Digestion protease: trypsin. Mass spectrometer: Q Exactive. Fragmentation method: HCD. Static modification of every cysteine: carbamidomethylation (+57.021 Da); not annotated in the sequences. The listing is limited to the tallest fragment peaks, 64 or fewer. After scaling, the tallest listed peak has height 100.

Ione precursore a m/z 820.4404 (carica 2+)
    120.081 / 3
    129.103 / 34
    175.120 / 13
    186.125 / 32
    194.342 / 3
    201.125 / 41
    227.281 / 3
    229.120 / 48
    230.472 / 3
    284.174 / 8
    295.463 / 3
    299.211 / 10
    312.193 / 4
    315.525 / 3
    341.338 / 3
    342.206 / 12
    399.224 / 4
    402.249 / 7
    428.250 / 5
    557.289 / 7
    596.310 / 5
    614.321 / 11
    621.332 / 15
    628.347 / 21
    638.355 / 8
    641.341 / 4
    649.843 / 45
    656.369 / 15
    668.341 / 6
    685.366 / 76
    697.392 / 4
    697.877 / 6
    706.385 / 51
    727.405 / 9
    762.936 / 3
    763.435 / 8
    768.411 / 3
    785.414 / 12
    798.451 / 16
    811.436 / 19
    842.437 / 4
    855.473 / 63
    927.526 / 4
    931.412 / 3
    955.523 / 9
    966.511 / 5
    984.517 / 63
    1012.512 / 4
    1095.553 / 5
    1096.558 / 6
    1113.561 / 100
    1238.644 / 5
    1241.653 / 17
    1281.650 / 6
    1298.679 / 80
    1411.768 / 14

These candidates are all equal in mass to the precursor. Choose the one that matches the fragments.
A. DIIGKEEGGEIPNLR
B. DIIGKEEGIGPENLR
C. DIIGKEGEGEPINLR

Answer: B, DIIGKEEGIGPENLR. Matched b and y ions by option: 21 for A, 24 for B and 19 for C.

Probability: 99%
Interpreted peaks: 1113.561 = y10, 1298.679 = y12, 685.366 = y6, 855.473 = y8, 984.517 = y9, 706.385 = y13++, 229.120 = b2, 649.843 = y12++, 201.125 = a2, 186.125 = internal GK, 628.347 = y5, 811.436 = precursor-H2O++, 1241.653 = y11, 798.451 = y7, 621.332 = y11++, 656.369 = b6, 1411.768 = y13, 175.120 = y1, 342.206 = b3, 785.414 = b7, 299.211 = internal IGK, 955.523 = b9, 638.355 = b6-H2O, 402.249 = y3, 557.289 = y10++, 1281.650 = y12-NH3, 1096.558 = y10-H2O 13C, 697.877 = y13-NH3++, 668.341 = y6-NH3, 428.250 = internal IGKE, 1095.553 = y10-H2O, 1238.644 = b12, 966.511 = y9-H2O, 399.224 = b4, 697.392 = y13-H2O++, 927.526 = a9, 641.341 = y12-NH3++, 842.437 = b8, 762.936 = y14++